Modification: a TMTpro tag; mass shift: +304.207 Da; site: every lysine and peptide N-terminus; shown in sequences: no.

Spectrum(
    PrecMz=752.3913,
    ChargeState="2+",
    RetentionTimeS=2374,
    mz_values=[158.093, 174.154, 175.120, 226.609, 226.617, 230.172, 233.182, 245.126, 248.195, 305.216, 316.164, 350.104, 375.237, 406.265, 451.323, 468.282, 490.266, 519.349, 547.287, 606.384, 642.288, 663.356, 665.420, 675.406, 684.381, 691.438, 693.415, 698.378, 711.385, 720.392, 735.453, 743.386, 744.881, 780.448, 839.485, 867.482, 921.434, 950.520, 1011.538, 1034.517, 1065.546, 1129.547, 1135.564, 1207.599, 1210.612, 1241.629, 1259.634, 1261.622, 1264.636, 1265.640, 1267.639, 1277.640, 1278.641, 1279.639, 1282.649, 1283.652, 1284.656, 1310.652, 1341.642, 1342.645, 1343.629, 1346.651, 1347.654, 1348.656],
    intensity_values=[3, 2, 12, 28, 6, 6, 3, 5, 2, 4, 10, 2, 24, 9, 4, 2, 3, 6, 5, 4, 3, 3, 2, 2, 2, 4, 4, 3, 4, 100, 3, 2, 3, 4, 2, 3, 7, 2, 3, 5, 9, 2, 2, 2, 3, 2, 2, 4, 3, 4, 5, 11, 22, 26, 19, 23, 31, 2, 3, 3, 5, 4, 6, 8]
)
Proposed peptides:
#1 TLSSSSM(ox)DLSR (secure, 99%)
PTMs: oxidation on M7
Formula: C54[13C]7H107N15[15N]2O24S
Theoretical neutral mass: 1502.7571 Da
Bonds covered: 9 of 10
Order taken from the database: L9-S10
Peak assignments: {"158.093": "y1-NH3", "175.120": "y1", "245.126": "y2-NH3", "305.216": "cleaved tag", "375.237": "y3", "406.265": "b1", "490.266": "y4", "519.349": "b2", "606.384": "b3", "665.420": "a4", "675.406": "b4-H2O", "693.415": "b4", "720.392": "parent-CH4SO²⁺", "743.386": "parent-H2O²⁺", "780.448": "b5", "839.485": "a6", "867.482": "b6", "921.434": "y9-CH4SO", "950.520": "b7-CH4SO", "1034.517": "y10-CH4SO", "1065.546": "b8-CH4SO", "1129.547": "b8"}

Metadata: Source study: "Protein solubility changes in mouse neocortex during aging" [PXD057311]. Sample organism: Mus musculus. Conditions of this sample: run type: fraction series; material: neocortex; fraction: basic pH fraction 54. Digest: trypsin. Spectra were recorded on Orbitrap Exploris 480 using HCD fragmentation.